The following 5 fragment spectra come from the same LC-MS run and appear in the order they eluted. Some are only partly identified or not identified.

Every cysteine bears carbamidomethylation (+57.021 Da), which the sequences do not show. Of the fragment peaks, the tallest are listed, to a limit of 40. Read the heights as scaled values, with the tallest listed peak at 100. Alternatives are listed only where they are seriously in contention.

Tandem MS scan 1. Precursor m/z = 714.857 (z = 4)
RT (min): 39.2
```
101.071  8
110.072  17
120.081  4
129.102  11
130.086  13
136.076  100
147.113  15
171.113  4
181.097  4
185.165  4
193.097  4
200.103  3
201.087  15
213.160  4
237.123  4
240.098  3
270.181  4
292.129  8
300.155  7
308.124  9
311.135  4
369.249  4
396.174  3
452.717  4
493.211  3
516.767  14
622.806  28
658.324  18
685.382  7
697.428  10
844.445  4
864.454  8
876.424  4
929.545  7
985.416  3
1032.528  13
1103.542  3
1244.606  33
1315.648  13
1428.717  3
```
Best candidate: SGYQQAASEHGLVVIAPDTSPRGCNIK as its M+1 isotope (0.65); SGYQQ(deam)AASEHGLVVIAPDTSPRGCNIK (0.10); SGYQ(deam)QAASEHGLVVIAPDTSPRGCNIK (0.10)
The 1 Da shift has two readings: isotope or deamidation.
Organism: Mus musculus
Measured neutral mass: 2855.399 Da (M+1 peak)
Ion assignments under the best match: [(101.071, "Q immonium"), (110.072, "H immonium"), (129.102, "y1-H2O"), (130.086, "y1-NH3"), (136.076, "Y immonium"), (147.113, "y1"), (171.113, "internal GL"), (185.165, "internal LV-CO"), (200.103, "internal QA"), (213.160, "internal LV"), (270.181, "internal GLV"), (292.129, "internal YQ"), (308.124, "b3"), (369.249, "internal GLVV"), (516.767, "y9++"), (622.806, "y11++"), (658.324, "y12++"), (844.445, "y7"), (1032.528, "y9"), (1244.606, "y11"), (1315.648, "y12"), (1428.717, "y13")]

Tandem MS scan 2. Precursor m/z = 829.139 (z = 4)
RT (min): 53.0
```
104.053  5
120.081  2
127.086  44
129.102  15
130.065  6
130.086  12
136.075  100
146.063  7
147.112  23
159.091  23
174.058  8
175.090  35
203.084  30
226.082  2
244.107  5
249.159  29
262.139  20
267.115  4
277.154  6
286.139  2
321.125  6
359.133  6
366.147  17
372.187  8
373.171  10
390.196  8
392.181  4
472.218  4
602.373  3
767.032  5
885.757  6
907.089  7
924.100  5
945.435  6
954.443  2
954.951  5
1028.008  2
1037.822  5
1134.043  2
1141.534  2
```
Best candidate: AMYIDGWIEDGEVRM(ox)NPPRPETSYVQDK as its M+1 isotope (0.85)
Chemical formula: C144H218N38O48S2
Monoisotopic mass: 3311.5227 Da
Organism: Mus musculus
Measured neutral mass: 3312.527 Da (M+1 peak)
Order not shown by the fragments: A1-M2, G6-V25
Ion assignments: [(104.053, "M immonium"), (129.102, "y1-H2O"), (130.086, "y1-NH3"), (136.075, "Y immonium"), (147.112, "y1"), (159.091, "W immonium"), (175.090, "a2"), (203.084, "b2"), (244.107, "internal GW"), (249.159, "internal YI-CO"), (262.139, "y2"), (277.154, "internal YI"), (286.139, "internal IDG"), (359.133, "internal DGW"), (366.147, "b3"), (372.187, "y3-H2O"), (373.171, "y3-NH3"), (390.196, "y3"), (392.181, "internal YID"), (472.218, "internal IDGW"), (907.089, "y23+++"), (945.435, "y24+++")]

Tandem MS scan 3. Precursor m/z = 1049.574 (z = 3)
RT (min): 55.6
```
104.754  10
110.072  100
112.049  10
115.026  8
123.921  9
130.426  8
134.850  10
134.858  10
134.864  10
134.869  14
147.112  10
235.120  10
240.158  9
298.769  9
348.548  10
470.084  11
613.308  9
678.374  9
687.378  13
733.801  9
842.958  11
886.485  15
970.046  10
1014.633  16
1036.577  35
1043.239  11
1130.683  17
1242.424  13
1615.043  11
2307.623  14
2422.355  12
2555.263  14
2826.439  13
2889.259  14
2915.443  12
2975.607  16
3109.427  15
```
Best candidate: VPREQIVVDLSHPGVSADDQVSRLVTISK as its M+2 isotope (0.60)
Measured neutral mass: 3145.700 Da (M+2 peak)
Ion assignments: [(110.072, "H immonium"), (147.112, "y1"), (678.374, "b12-H2O++"), (687.378, "b12++"), (886.485, "y17++"), (1036.577, "b9"), (1130.683, "y10")]

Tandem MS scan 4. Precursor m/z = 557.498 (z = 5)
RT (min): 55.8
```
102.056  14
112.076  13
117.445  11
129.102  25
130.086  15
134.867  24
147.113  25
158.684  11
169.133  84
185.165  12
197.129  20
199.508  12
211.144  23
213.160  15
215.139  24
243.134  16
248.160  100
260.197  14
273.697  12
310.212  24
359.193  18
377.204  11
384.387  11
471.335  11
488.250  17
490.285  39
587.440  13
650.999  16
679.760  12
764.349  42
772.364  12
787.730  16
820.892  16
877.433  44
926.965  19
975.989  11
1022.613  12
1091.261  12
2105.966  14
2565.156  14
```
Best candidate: LPVLLDEDRVQAFRHGTDMVIETK as its M+1 isotope (0.90)
Chemical formula: C122H200N34O38S
Monoisotopic mass: 2781.4483 Da
Organism: Mus musculus
Measured neutral mass: 2782.454 Da (M+1 peak)
Order not shown by the fragments: L1-P2, L4-V20
Ion assignments: [(102.056, "E immonium"), (129.102, "y1-H2O"), (130.086, "y1-NH3"), (147.113, "y1"), (211.144, "b2"), (248.160, "y2"), (310.212, "b3"), (359.193, "y3-H2O"), (377.204, "y3"), (490.285, "y4")]

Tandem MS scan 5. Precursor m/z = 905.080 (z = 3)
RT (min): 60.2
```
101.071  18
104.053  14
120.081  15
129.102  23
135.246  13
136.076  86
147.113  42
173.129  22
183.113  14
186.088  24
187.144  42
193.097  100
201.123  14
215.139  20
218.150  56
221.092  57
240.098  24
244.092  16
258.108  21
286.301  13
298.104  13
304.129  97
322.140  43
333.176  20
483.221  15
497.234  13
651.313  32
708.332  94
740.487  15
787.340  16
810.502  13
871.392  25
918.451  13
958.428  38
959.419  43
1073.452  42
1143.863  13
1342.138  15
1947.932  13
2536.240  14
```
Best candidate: GYTVGGDAM(ox)ITLGQEQDSYGGNFDAK as its M+3 isotope (0.90)
Chemical formula: C115H172N30O44S
Monoisotopic mass: 2709.1864 Da
Organism: Mus musculus
Measured neutral mass: 2712.218 Da (M+3 peak)
Order not shown by the fragments: G1-Y2, V4-Q16, G21-F23
Ion assignments: [(101.071, "Q immonium"), (104.053, "M immonium"), (120.081, "F immonium"), (129.102, "y1-H2O"), (136.076, "Y immonium"), (147.113, "y1"), (186.088, "internal GQ"), (187.144, "internal IT-CO"), (193.097, "a2"), (201.123, "y2-NH3"), (215.139, "internal IT"), (218.150, "y2"), (221.092, "b2"), (240.098, "internal QE-H2O"), (244.092, "internal QD"), (258.108, "internal QE"), (304.129, "b3-H2O"), (322.140, "b3"), (333.176, "y3"), (651.313, "y6"), (708.332, "y7"), (871.392, "y8"), (958.428, "y9"), (1073.452, "y10")]

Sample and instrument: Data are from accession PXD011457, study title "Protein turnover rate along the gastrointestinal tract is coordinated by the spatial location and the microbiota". The sample derives from Mus musculus. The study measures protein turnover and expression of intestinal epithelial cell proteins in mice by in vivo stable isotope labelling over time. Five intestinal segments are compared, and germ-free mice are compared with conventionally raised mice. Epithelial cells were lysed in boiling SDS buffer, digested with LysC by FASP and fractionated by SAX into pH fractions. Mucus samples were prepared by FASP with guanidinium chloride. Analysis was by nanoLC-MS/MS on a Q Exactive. Recorded for this sample: treatment: germ-free. Peptide fragmentation: HCD.